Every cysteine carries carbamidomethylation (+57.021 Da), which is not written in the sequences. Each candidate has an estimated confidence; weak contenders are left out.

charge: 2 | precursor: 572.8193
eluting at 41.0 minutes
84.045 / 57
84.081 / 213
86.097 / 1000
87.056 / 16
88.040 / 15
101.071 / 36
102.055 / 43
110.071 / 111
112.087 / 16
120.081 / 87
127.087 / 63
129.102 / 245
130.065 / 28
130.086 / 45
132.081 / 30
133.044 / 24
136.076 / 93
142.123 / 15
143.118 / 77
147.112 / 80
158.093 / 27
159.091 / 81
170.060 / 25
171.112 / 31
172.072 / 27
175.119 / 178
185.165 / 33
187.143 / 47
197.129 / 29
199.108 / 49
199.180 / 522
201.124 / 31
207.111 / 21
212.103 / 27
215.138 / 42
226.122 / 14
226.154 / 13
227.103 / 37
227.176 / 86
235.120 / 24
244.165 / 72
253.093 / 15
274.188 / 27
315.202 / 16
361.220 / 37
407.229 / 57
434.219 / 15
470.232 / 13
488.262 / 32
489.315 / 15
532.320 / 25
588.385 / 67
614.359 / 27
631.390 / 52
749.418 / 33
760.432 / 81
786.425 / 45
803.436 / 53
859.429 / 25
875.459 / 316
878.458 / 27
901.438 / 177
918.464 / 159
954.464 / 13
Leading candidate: LIDGDVK(carb)SVR (prob. 90%)
Modifications: carbamylation on K7
Theoretical neutral mass: 1143.6248 Da
Mass error: -0.6 ppm
Explained intensity: 48%
Cleavages seen: 7 of 9
Interpreted peaks: L/I immonium (86.097), D immonium (88.040), R-NH3 immonium (112.087), y1-NH3 (158.093), y1 (175.119), a2 (199.180), b2 (227.176), y2 (274.188), y3 (361.220), y4 (532.320), y5-NH3 (614.359), y5 (631.390), y7 (803.436), y8-NH3 (901.438), y8 (918.464)

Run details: Organism(s): Dreissena polymorpha. Proteogenomic study of zebra mussel hemolymph combining RNA-seq-derived protein databases with shotgun proteomics to discover immune proteins in hemocytes and plasma. Four hemolymph-derived protein samples were analysed. The protease used was trypsin. Note that the instrument was Q Exactive.